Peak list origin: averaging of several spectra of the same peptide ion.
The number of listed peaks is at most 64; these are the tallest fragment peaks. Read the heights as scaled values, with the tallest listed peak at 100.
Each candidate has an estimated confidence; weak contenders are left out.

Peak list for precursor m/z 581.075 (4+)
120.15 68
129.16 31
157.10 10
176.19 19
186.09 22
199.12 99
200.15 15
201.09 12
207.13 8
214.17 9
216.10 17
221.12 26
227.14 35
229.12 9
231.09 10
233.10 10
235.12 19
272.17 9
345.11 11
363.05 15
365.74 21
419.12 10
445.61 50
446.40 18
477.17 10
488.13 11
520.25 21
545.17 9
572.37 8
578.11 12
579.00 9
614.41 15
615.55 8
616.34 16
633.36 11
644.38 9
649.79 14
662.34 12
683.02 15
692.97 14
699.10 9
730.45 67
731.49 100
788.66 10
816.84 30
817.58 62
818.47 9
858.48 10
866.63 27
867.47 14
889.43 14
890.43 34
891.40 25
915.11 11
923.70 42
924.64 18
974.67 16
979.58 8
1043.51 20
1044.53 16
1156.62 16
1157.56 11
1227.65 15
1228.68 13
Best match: IIFTN[+0.9840]VGNPHALGQKPLTFPR 0.65; or IIFTNVGN[+0.9840]PHALGQKPLTFPR 0.30
Peak identities, taking the likeliest candidate: immonium F at 120.15; y1-18 at 157.10; a2 at 199.12; b2 at 227.14; y2 at 272.17; y3 at 419.12; y13(3+) at 488.13; y4 at 520.25; y15(3+) at 545.17; y11(2+) at 614.41; y5-17 or y17(3+) at 616.34; y5 at 633.36; y12(2+) at 683.02; y6 at 730.45; y13(2+) at 731.49; y14(2+) at 788.66; y15(2+) at 816.84; y7 at 858.48; y16(2+) at 866.63; y17(2+) at 923.70; y18(2+) at 974.67; y9 at 1043.51; y9+i at 1044.53; y10 at 1156.62; y10+i at 1157.56; y11 at 1227.65; y11+i at 1228.68

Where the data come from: Species sampled: Zea mays. Frag. method: HCD. Low-resolution MS/MS; allow 0.5 m/z on fragment masses.